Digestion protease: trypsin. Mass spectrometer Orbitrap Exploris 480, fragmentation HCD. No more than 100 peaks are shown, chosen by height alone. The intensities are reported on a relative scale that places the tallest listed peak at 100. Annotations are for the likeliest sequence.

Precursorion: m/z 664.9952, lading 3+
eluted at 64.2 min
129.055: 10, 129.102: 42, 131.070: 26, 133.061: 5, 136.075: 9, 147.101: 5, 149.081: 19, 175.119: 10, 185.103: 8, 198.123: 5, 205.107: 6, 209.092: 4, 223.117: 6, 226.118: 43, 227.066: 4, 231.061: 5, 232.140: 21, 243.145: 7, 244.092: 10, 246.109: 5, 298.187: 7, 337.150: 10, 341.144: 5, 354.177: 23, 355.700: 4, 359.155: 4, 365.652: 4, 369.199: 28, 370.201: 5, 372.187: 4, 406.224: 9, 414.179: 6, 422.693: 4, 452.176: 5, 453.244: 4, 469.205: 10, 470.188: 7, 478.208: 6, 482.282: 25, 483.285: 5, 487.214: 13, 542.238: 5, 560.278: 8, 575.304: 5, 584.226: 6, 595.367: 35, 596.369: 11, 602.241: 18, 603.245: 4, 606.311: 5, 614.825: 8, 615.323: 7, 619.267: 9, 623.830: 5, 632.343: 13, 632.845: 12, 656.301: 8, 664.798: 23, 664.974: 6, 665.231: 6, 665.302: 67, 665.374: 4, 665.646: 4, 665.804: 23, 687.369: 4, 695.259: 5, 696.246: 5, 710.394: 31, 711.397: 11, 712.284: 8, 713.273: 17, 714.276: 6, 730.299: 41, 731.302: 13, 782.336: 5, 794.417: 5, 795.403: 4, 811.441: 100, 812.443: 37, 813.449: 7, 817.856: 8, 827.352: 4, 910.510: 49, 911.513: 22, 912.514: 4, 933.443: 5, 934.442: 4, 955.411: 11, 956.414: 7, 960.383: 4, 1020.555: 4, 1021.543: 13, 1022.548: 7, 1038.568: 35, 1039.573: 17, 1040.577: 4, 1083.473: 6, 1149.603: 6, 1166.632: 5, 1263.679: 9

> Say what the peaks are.
y1 = 175.119, y3^2 = 185.103, int QP-28 = 198.123, int QP = 226.118, b2 = 231.061, y2 = 232.140, int QD = 244.092, y5^2 = 298.187, b3-18 = 341.144, int QPQ = 354.177, y6^2 = 355.700, b3 = 359.155, b6^2 = 365.652, y3 = 369.199, y3 M+1 = 370.201, int DKQ = 372.187, y7^2 = 406.224, b7^2 = 414.179, int PQQV = 453.244, b4-18 = 469.205, b4-17 = 470.188, b8^2 = 478.208, y4 = 482.282, y4 M+1 = 483.285, b4 = 487.214, b9^2 = 542.238, y10-17^2 = 575.304, b5-18 = 584.226, y5 = 595.367, y5 M+1 = 596.369, b5 = 602.241, b5 M+1 = 603.245, y11-17^2 = 623.830, y11^2 = 632.343, y11^2 M+1 = 632.845, y12-18^2 = 687.369, y6 = 710.394, y6 M+1 = 711.397, b6-18 = 712.284, b6-17 = 713.273, b6-17 M+1 = 714.276, b6 = 730.299, b6 M+1 = 731.302, y7-17 = 794.417, y7 = 811.441, y7 M+1 = 812.443, y7 M+2 = 813.449, b7 = 827.352, y8 = 910.510, y8 M+1 = 911.513, y8 M+2 = 912.514, b8 = 955.411, b8 M+1 = 956.414, y9-18 = 1020.555, y9-17 = 1021.543, y9-17 M+1 = 1022.548, y9 = 1038.568, y9 M+1 = 1039.573, y9 M+2 = 1040.577, b9 = 1083.473, y10-17 = 1149.603, y10 = 1166.632, y11 = 1263.679

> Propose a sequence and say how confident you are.
- DDKQDQPQQVTDLLHGR 0.99

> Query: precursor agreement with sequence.
The calculated value is m/z 664.9960, and the resulting error is -1.2 ppm.